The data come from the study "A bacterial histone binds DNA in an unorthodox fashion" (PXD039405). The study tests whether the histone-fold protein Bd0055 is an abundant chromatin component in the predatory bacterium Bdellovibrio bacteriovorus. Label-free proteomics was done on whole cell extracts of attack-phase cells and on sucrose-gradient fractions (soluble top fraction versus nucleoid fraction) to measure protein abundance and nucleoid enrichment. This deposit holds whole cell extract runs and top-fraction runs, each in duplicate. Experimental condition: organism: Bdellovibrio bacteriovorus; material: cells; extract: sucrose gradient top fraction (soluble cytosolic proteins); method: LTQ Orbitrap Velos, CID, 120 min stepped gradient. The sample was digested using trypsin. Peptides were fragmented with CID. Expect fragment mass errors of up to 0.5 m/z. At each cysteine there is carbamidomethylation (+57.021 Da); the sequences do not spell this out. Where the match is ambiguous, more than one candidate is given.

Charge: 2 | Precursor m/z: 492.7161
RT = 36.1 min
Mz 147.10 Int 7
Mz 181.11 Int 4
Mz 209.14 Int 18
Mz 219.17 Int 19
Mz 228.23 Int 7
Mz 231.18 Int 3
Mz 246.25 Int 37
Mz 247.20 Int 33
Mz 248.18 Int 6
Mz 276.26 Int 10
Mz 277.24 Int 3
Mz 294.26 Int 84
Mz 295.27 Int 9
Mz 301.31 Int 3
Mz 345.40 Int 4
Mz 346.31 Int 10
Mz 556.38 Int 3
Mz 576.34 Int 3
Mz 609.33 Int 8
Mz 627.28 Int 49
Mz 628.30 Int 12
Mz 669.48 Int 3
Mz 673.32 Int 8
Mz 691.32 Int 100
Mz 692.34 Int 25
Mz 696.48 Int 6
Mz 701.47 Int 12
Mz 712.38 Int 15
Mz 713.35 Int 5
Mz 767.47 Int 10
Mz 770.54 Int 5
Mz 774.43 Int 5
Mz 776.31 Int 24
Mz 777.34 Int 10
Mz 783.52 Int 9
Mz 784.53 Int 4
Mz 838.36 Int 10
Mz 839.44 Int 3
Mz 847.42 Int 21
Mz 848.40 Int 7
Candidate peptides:
- HAGM[Oxidation]YDFK (0.99)
Modifications: oxidation on M4
Theoretical neutral mass: 983.4171 Da
Mass error: +0.6 ppm
Matched intensity: 56%
Cleavages seen: 5 of 7
Order not shown by the fragments: G3-Y5
Annotated peaks: 691.32 = b6 | 294.26 = y2 | 692.34 = b6 13C | 776.31 = y6 | 847.42 = y7 | 209.14 = b2 | 777.34 = y6 13C | 346.31 = b6(2+) | 276.26 = y2-H2O | 838.36 = b7 | 673.32 = b6-H2O | 147.10 = y1 | 848.40 = y7 13C | 181.11 = a2 | 576.34 = b5 | 839.44 = b7 13C